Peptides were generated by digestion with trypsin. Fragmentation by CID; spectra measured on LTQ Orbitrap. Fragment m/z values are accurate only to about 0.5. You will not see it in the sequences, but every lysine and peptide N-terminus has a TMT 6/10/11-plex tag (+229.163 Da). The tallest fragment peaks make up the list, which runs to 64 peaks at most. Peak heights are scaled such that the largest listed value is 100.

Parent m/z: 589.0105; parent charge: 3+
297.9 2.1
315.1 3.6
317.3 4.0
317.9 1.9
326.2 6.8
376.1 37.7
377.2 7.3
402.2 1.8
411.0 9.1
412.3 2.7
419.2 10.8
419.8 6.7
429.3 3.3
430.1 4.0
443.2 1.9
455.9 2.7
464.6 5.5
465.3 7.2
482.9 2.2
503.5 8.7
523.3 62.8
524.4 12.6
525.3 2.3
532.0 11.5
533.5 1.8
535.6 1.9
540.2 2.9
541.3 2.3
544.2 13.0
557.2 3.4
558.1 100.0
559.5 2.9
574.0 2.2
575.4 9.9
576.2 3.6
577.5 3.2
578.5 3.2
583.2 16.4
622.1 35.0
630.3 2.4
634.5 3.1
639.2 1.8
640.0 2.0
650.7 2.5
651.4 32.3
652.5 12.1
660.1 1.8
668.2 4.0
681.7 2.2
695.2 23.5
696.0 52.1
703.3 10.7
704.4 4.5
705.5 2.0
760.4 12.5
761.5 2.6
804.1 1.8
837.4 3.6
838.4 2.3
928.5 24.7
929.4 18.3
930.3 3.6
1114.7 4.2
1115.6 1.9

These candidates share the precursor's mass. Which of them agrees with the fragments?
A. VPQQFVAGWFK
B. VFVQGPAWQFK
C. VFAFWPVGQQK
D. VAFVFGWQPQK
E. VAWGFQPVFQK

B, VFVQGPAWQFK. Matched b and y ion counts: 5 for A, 13 for B, 2 for C, 1 for D and 4 for E.

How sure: firm
Annotation: y3++ (326.2), y1 (376.1), y1 13C (377.2), y4++ (419.2), b6++ (429.3), y6++ (503.5), y2 (523.3), y2 13C (524.4), y7++ (532.0), b8++ (558.1), b3 (575.4), b3 13C (576.2), p-H2O+++ (583.2), b9++ (622.1), y3 (651.4), y3 13C (652.5), b10++ (695.2), b4 (703.3), b4 13C (704.4), b5 (760.4), b5 13C (761.5), y4 (837.4), y4 13C (838.4), b7 (928.5), b7 13C (929.4), b8 (1114.7), b8 13C (1115.6)